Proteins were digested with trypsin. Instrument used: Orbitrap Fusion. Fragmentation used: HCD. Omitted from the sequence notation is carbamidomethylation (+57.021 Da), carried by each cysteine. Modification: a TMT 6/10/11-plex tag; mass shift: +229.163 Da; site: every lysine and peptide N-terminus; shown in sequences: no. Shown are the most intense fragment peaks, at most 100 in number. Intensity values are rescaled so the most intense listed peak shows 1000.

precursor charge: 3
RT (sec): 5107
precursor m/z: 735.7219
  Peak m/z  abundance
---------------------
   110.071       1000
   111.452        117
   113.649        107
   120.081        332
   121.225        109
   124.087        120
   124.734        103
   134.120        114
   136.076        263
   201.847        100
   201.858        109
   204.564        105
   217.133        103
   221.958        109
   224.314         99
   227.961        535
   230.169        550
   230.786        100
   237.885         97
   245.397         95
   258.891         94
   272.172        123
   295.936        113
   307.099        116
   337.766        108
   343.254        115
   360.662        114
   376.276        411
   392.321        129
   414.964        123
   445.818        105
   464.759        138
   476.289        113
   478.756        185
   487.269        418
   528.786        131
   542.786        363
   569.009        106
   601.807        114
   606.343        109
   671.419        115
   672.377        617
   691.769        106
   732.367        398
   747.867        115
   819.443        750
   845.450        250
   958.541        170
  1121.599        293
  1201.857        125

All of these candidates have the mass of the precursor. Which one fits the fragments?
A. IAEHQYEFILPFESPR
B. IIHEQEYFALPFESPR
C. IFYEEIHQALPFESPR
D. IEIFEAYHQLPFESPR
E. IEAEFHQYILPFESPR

E (IEAEFHQYILPFESPR).

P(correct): 99%
Peak annotations: 110.07: imm(H); 819.44: b5; 672.38: b4; 230.17: whole tag; 732.37: y6; 542.79: b7++; 120.08: imm(F); 1121.60: y9; 136.08: imm(Y); 845.45: y7; 478.76: b6++; 958.54: y8; 272.17: y2; 343.25: b1